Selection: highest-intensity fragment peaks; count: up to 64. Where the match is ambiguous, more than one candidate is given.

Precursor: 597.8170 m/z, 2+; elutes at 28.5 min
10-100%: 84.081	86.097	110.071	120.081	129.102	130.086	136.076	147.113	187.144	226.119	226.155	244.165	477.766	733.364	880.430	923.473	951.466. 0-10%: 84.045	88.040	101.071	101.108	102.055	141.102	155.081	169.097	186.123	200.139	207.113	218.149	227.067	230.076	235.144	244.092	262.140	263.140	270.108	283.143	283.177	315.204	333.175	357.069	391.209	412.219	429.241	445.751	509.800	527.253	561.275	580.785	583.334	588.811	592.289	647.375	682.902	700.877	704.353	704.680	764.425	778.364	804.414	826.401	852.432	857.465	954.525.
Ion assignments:
mz,ion
147.11,y1
244.17,y2
315.20,y3
804.41,y8
391.21,b3
733.36,b7
880.43,b8
951.47,b9
129.10,y1-H2O
130.09,y1-NH3
226.16,y2-H2O
207.11,a2
852.43,a8
923.47,a9
588.81,p-H2O²⁺
84.08,immonium K-NH3
101.11,immonium K
120.08,immonium F
136.08,immonium Y
ID: YARPSSAFAPK
Probability: 0.99
Could also be: nothing close
Elemental formula: C55H83N15O15 | Share of listed intensity explained: 61% | Bonds covered: 5 of 10 | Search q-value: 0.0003 | Neutral mass: 1193.619 Da

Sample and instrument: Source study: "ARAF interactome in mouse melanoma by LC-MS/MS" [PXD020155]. The sample derives from Mus musculus. Experimental condition: strain: NRAS-mutated mouse melanoma cells; material: cultured melanoma cells; medium: HAM F-12 with 10% fetal bovine serum; extract: anti-ARAF immunoprecipitation, on-bead tryptic digest. Enzyme: trypsin. Note that the data were acquired on Q Exactive HF-X with HCD fragmentation.